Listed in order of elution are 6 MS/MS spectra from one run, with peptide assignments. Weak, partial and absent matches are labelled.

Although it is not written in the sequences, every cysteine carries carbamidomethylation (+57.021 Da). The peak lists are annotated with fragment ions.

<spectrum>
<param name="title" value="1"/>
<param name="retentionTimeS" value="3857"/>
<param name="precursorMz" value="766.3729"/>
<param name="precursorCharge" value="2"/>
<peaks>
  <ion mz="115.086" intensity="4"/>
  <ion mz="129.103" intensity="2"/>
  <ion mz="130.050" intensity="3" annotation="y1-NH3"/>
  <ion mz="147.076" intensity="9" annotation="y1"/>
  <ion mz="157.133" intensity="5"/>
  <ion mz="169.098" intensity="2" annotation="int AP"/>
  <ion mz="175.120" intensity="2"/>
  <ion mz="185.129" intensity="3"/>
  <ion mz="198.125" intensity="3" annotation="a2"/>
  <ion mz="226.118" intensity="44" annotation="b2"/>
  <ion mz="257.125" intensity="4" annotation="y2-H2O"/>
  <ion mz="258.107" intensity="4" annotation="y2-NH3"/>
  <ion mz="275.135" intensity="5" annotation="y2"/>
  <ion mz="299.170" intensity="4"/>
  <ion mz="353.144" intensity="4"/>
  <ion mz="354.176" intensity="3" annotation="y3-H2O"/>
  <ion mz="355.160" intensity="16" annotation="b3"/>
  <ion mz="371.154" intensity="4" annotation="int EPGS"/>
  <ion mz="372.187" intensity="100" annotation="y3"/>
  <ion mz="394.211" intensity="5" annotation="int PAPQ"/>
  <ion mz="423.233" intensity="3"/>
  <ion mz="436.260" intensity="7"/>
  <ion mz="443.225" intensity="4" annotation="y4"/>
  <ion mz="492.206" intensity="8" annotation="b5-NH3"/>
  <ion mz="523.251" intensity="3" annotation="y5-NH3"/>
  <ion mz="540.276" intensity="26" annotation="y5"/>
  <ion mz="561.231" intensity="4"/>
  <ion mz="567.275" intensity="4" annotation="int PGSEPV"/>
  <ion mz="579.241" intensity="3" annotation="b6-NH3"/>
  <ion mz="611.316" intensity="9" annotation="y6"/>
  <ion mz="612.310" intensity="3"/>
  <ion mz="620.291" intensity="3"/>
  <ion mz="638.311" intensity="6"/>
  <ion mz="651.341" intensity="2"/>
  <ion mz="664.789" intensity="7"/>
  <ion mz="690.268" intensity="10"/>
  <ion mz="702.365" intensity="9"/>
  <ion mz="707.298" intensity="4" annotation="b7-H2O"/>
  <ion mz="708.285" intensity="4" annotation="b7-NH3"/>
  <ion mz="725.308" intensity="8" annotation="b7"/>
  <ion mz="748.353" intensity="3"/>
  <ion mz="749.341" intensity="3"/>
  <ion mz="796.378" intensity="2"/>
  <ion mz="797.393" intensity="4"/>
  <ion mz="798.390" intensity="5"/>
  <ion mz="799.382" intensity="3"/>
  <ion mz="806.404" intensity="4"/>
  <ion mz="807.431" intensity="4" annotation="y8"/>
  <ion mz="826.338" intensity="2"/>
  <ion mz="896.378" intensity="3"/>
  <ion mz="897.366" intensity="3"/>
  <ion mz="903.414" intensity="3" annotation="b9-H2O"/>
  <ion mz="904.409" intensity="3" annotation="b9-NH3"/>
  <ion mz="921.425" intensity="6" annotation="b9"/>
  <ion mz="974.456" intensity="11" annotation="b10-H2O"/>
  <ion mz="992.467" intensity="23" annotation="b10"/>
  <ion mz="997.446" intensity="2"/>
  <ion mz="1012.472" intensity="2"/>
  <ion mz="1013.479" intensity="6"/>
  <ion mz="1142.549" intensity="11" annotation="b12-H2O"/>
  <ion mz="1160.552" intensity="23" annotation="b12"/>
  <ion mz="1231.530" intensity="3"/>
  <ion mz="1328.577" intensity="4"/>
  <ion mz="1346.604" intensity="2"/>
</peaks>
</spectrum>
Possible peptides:
* QPEPGSEPVAPAPQQ: almost certain
Formula: C66H102N18O24
Neutral mass: 1530.731 Da
Order not shown by the fragments: Q1-P2, P4-E7, P8-V9

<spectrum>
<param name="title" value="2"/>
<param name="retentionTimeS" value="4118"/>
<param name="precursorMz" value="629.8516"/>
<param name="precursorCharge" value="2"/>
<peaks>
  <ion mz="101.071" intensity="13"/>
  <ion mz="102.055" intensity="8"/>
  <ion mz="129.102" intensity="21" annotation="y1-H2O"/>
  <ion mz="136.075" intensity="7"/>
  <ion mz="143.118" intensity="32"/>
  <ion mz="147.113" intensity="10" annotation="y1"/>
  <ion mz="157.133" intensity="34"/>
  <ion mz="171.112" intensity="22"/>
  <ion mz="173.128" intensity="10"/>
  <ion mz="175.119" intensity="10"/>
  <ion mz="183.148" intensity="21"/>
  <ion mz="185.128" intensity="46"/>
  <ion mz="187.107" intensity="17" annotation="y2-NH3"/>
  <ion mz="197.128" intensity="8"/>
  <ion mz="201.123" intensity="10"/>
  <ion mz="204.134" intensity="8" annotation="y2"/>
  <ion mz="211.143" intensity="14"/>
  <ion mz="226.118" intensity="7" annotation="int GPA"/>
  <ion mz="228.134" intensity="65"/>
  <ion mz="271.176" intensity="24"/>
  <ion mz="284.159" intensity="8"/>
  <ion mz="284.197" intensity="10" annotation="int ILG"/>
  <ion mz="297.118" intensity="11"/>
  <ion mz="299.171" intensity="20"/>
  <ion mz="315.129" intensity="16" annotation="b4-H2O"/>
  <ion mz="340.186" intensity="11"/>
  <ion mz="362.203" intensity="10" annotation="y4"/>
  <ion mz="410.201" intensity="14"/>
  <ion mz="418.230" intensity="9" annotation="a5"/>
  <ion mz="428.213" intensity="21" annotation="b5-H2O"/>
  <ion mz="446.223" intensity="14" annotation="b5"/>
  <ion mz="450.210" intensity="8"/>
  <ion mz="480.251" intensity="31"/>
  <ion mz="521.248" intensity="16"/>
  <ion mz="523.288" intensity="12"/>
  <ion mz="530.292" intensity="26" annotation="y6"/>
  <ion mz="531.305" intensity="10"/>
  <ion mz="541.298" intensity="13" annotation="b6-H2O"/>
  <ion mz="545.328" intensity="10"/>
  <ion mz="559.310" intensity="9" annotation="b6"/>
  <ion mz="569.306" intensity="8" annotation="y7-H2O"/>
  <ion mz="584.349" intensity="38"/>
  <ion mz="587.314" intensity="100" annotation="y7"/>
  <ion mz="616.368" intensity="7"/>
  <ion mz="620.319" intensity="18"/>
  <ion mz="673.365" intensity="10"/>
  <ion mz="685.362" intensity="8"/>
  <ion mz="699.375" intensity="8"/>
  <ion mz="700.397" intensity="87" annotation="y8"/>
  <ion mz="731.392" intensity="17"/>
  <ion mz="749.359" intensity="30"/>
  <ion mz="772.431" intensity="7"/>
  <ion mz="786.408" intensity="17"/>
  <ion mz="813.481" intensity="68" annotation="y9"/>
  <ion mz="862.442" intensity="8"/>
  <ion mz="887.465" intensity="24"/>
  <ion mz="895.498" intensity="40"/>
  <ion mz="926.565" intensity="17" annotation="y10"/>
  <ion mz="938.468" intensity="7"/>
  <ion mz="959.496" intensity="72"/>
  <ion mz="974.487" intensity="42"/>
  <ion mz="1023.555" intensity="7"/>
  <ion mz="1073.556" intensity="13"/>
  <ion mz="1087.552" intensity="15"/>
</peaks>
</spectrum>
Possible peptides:
* GSSTLILGPAGTGK: almost certain
Formula: C54H95N15O19
Neutral mass: 1257.689 Da
Order not shown by the fragments: G1-T4, P9-A10, G11-T12
Likely interfering peptide: AVGAPIEVAGM[Oxidation]AR/2 at m/z 629.34, with b2 171.112; y1 175.119; b3 228.134; b4 299.171; y4 450.210; y5 521.248; y6 620.319; y7 749.359; y8 862.442; y9 959.496; y11 1087.552

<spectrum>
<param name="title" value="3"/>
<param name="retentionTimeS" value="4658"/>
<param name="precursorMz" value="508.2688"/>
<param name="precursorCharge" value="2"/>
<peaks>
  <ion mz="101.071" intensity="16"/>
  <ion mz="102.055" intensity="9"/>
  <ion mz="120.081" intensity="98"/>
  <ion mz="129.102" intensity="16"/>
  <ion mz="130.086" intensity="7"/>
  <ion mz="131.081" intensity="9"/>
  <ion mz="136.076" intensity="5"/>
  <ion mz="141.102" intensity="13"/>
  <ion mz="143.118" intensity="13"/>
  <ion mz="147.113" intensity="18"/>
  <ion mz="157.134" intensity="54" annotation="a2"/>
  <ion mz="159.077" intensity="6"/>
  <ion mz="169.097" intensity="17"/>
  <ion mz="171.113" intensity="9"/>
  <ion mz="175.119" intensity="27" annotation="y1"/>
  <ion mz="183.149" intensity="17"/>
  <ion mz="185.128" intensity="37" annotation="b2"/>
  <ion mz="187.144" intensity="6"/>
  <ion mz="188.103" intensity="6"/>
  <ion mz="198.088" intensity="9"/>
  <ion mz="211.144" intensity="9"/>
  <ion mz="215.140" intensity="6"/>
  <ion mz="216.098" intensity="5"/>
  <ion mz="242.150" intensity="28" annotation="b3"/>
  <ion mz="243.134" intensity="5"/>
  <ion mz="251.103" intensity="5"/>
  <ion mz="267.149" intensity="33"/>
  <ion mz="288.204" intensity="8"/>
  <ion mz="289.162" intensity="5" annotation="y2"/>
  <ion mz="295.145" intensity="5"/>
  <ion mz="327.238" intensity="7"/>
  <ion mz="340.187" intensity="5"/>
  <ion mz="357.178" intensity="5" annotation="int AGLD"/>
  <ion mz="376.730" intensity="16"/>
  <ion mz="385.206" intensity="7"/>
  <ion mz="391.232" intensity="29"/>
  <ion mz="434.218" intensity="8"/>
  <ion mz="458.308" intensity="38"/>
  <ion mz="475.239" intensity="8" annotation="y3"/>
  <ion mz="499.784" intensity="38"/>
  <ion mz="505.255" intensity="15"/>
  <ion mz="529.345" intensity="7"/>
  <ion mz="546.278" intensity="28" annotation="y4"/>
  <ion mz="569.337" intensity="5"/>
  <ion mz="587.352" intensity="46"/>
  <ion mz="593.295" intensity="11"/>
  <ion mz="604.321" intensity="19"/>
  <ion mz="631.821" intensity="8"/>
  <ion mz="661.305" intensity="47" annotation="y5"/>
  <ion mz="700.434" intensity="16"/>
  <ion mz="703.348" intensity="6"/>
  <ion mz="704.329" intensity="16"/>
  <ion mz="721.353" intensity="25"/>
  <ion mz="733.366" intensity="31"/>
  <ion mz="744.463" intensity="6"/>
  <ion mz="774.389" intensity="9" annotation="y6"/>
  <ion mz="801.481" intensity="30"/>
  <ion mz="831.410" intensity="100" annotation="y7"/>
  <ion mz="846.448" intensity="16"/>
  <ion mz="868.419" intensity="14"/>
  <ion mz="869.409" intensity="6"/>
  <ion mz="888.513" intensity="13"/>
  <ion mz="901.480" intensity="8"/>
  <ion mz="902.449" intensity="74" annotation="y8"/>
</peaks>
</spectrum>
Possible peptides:
* IAGLDAWNR: almost certain
Formula: C45H70N14O13
Neutral mass: 1014.523 Da
Order not shown by the fragments: none
Likely interfering peptide: FFQSDPFK/2 at m/z 508.25, with y1 147.113; b2 295.145; y3 391.232; y5 593.295; y6 721.353; y7 868.419

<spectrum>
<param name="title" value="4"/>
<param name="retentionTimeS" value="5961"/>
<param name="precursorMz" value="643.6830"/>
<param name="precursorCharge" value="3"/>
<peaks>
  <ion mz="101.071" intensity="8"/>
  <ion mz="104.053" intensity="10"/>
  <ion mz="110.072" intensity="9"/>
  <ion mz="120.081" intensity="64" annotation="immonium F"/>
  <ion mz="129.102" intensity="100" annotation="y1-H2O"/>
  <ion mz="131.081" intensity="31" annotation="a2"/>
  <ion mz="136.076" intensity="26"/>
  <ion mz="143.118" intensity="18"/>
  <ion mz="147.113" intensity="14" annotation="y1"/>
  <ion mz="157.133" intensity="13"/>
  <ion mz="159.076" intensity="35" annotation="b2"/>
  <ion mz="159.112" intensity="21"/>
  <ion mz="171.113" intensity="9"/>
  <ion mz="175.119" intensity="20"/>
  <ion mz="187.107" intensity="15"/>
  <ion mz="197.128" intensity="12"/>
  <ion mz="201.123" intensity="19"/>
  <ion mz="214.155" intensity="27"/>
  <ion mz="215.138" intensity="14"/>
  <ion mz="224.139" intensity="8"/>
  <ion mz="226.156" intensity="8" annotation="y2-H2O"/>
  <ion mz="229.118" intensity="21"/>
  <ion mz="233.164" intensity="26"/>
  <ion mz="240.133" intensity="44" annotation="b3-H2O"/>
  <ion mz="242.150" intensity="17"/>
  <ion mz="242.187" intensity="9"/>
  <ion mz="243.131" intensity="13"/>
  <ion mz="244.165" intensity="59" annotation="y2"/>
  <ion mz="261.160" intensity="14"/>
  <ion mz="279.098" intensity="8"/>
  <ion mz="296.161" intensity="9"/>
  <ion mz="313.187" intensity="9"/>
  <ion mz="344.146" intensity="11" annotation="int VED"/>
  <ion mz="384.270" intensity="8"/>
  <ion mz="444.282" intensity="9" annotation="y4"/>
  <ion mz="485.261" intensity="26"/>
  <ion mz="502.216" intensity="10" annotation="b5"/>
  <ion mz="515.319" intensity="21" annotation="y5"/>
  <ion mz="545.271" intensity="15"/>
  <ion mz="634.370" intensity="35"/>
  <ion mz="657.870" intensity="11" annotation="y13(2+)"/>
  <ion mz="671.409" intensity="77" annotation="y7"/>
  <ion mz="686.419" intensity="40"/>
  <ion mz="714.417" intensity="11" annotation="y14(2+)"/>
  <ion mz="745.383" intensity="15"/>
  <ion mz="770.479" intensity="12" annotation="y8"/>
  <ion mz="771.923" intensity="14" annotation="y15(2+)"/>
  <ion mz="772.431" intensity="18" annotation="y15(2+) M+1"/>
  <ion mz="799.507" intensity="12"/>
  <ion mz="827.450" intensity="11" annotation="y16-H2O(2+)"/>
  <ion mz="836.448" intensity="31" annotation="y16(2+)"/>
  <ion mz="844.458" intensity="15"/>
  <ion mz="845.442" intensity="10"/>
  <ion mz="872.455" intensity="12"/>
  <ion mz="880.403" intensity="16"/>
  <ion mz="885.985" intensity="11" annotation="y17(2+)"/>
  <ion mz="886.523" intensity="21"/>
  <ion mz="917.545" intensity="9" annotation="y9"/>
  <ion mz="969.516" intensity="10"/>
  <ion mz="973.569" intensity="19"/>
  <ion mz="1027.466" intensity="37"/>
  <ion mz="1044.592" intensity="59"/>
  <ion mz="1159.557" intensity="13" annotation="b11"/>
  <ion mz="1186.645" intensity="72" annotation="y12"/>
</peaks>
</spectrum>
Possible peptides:
* ASVEDIKPGDFVGVASLPK: almost certain
Formula: C87H141N21O28
Neutral mass: 1928.027 Da
Order not shown by the fragments: A1-S2, P8-D10, G13-V14, S16-L17
Likely interfering peptide: QLASSLGVELLR/2 at m/z 643.38, with y1 175.119; b2 242.150; b3 313.187; y6 686.419; y7 799.507; y9 973.569

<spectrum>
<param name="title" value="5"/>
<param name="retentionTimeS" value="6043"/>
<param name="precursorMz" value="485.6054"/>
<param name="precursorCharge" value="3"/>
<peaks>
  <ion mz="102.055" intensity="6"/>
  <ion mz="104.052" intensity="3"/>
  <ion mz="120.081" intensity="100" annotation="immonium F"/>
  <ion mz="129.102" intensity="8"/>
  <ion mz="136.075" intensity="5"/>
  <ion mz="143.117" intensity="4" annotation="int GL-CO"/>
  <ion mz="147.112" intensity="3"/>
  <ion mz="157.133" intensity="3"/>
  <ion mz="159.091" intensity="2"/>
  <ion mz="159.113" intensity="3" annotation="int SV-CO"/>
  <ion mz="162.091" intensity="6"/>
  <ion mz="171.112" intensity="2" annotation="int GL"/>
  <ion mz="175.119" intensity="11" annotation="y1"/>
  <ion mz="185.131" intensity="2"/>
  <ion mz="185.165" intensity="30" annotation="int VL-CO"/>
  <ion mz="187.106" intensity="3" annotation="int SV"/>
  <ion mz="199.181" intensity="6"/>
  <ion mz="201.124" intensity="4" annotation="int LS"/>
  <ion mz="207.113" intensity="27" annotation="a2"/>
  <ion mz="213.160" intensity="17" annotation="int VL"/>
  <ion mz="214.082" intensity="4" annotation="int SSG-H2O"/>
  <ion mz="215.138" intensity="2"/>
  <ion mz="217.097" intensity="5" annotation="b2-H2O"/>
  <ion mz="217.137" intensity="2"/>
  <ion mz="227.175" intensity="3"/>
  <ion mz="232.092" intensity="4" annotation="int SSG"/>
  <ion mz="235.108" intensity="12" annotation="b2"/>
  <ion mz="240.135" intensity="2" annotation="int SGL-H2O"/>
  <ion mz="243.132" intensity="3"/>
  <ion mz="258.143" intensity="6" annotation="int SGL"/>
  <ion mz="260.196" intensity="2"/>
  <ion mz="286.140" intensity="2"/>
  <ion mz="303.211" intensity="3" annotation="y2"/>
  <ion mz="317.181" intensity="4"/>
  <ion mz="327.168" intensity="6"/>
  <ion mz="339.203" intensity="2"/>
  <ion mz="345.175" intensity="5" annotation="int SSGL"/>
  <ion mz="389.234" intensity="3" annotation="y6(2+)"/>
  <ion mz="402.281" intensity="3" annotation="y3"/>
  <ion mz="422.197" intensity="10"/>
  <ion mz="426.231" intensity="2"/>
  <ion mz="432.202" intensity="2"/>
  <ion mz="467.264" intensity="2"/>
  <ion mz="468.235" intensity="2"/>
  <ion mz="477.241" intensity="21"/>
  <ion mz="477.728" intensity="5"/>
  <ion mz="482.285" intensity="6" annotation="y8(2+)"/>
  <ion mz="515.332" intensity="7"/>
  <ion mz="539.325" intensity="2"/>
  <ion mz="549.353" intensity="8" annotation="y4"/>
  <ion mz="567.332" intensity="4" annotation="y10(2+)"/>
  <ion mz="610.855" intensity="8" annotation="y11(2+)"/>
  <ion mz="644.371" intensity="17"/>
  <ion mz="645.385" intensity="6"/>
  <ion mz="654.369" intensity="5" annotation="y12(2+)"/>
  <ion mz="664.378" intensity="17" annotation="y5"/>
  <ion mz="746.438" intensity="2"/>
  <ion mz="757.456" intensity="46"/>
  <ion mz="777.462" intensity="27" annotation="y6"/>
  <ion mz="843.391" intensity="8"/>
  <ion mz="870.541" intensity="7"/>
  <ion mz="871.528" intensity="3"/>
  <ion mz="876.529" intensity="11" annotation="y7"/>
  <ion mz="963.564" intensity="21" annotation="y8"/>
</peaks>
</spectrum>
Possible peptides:
* FSSGLSVLDFVKR: almost certain
Formula: C67H107N17O19
Neutral mass: 1453.794 Da
Order not shown by the fragments: G4-L5

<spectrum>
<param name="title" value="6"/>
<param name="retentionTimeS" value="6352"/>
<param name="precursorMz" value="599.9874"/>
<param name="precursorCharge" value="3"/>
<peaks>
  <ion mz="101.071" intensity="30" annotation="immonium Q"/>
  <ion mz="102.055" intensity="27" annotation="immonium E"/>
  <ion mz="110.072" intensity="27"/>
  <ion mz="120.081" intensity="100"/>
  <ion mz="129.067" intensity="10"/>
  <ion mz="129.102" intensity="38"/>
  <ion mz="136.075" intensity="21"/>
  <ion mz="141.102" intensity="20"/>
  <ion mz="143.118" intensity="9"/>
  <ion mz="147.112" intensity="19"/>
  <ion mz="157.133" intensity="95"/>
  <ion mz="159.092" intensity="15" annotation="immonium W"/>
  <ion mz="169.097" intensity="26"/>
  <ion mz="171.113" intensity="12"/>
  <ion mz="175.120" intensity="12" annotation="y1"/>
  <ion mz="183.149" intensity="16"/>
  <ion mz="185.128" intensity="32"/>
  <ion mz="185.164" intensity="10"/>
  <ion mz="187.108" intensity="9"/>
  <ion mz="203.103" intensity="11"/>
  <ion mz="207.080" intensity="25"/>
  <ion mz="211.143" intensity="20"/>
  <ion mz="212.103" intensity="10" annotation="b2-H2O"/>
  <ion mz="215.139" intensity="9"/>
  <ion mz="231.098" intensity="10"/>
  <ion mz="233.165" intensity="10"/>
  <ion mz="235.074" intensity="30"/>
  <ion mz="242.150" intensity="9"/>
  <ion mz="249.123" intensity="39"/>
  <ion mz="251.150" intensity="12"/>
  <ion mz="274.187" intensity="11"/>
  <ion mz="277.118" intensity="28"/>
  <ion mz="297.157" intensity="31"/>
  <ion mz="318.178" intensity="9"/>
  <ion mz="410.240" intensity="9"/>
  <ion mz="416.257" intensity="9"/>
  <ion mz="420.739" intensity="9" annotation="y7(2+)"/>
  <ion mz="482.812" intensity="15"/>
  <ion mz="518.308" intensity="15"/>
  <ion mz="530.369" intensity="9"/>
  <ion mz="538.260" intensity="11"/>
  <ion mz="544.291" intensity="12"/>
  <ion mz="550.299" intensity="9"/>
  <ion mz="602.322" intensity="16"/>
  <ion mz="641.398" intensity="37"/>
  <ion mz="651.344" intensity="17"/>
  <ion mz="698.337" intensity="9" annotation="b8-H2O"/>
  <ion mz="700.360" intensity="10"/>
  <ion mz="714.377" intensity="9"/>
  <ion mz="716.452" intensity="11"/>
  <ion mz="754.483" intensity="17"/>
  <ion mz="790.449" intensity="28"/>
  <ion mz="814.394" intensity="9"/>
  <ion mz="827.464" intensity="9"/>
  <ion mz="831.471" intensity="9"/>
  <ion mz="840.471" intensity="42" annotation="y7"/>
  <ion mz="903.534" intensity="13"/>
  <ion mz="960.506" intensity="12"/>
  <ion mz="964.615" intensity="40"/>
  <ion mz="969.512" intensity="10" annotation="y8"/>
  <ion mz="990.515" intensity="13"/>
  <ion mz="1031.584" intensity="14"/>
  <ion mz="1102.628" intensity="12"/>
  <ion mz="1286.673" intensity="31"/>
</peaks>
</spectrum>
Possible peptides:
* TQGLGTASLEPATWPIR: about even
Neutral mass: 1796.940 Da

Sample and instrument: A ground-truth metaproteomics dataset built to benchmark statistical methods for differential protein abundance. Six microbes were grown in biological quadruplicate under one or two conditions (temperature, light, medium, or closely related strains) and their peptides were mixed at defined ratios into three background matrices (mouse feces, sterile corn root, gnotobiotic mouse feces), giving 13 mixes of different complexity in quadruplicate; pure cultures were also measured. Protein digestion was performed with trypsin. Fragmentation: HCD; instrument: Orbitrap Exploris 480.